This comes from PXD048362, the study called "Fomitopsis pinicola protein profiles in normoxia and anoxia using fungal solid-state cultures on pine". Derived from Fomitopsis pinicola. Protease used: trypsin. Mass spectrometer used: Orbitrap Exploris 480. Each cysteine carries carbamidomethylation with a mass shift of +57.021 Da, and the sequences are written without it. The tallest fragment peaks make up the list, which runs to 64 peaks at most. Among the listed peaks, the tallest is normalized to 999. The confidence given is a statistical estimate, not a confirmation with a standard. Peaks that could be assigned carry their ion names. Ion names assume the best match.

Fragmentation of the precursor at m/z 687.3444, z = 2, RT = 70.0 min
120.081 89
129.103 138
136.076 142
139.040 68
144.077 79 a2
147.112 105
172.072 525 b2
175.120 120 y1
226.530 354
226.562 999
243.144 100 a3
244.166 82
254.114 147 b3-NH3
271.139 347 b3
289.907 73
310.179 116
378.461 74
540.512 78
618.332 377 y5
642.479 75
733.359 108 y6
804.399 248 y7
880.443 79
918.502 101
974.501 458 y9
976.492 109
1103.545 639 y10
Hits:
1. NGVEGLADWGSIR (secure)
Intensity explained: 54%; Cleavages seen: 7 of 12; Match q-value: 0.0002; Order not shown by the fragments: N1-G2, G5-L6, W9-I12